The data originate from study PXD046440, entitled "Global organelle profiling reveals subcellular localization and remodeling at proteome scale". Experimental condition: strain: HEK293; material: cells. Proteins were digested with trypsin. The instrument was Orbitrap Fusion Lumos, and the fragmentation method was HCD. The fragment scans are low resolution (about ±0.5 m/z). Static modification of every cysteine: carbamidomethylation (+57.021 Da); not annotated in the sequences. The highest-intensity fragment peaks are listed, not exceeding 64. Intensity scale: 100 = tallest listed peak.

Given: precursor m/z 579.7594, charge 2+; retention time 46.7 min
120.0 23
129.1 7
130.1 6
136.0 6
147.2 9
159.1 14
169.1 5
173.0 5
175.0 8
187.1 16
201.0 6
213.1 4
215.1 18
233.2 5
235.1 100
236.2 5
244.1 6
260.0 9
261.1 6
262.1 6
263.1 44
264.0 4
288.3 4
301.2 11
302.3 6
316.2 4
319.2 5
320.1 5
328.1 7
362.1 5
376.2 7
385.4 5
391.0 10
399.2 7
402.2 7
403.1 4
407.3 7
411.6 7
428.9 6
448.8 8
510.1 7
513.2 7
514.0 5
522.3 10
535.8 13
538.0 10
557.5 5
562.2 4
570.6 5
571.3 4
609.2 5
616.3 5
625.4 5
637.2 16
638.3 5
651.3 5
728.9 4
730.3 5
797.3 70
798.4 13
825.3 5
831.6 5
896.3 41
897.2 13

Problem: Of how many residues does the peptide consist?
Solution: 9 amino acid residues.

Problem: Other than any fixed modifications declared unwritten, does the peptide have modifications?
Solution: Nope.

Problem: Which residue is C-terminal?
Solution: Lysine (K).

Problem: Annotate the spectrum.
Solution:
y1	147.2
y2	260.0
y3	407.3
y6	797.3
y7	896.3
y7++	448.8
b2	263.1
b3	362.1
y1-H2O	129.1
a2	235.1
y4 or b4	522.3
b5 or y5	637.2
imm. F	120.0
y6 M+1	798.4
y7 M+1	897.2

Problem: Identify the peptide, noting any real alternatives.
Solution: DFVCDDFLK
Probability: 0.99

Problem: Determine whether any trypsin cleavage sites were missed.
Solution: Missed cleavages: none.

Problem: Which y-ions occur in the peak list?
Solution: y1, y2, y3, y6 and y7.